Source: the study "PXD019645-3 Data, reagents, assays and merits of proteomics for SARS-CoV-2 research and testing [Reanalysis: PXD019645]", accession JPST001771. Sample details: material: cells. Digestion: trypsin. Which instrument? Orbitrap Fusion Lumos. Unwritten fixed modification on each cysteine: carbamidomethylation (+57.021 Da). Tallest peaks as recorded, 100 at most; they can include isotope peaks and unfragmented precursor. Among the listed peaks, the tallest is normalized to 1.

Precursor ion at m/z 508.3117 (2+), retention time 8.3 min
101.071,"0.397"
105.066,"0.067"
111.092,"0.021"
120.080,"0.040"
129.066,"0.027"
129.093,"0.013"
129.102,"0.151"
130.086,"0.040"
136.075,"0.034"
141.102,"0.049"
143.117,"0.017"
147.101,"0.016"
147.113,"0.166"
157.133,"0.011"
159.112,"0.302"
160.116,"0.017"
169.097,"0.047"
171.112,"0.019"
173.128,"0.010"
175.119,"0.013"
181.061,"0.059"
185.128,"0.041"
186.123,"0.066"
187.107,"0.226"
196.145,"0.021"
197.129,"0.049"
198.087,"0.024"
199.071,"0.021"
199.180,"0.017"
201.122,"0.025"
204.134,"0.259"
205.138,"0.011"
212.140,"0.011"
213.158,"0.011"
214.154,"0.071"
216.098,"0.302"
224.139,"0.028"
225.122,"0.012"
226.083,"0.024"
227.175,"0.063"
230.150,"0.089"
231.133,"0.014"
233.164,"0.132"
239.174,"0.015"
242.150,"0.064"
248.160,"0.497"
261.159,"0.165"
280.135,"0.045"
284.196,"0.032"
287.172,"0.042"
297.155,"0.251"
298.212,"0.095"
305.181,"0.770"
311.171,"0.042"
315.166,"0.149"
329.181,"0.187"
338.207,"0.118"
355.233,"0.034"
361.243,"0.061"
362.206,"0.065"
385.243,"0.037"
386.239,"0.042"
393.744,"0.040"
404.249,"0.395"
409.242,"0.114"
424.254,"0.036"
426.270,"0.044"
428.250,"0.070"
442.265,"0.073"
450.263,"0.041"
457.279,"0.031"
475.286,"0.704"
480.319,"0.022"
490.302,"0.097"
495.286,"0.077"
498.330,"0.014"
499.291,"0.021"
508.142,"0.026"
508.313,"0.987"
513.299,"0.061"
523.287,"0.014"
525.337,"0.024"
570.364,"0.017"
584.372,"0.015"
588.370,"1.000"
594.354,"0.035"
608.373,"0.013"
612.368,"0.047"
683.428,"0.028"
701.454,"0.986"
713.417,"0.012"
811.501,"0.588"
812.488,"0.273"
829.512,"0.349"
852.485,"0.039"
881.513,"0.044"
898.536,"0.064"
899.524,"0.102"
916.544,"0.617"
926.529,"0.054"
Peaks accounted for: 101.071 is imm(Q), 129.102 is y1-H2O, 130.086 is y1-NH3, 143.117 is int(AV-CO), 147.113 is y1, 157.133 is int(LA-CO), 159.112 is a2, 160.116 is a2 iso1, 169.097 is b2-H2O, 171.112 is int(AV), 173.128 is int(VT-CO), 185.128 is int(LA), 186.123 is y2-H2O, 187.107 is b2, 198.087 is int(SQ-H2O), 199.180 is int(LL-CO), 201.122 is int(VT), 204.134 is y2, 205.138 is y2 iso1, 214.154 is int(QL-CO), 216.098 is int(SQ), 227.175 is int(LL), 242.150 is int(QL), 284.196 is int(LAV), 287.172 is a3, 297.155 is b3-H2O, 298.212 is int(LLA), 305.181 is y3, 311.171 is int(SQL-H2O), 315.166 is b3, 329.181 is int(SQL), 355.233 is int(QLL), 385.243 is int(LAVT), 386.239 is y4-H2O, 404.249 is y4, 426.270 is int(QLLA), 428.250 is b4, 442.265 is int(SQLL), 450.263 is y9-NH3^2, 457.279 is y5-H2O, 475.286 is y5, 508.313 is prec^2, 570.364 is y6-H2O, 584.372 is a6, 588.370 is y6, 594.354 is b6-H2O, 612.368 is b6, 701.454 is y7, 811.501 is y8-H2O, 812.488 is b8, 829.512 is y8, 852.485 is b9-NH3, 898.536 is y9-H2O, 899.524 is y9-NH3, 916.544 is y9
Leading candidate: VSQLLAVTGK
Estimated confidence: 0.99
Formula: C45H82N12O14 | Theoretical neutral mass: 1014.6073 Da | Precursor mass error: +1.5 ppm | Intensity explained: 81%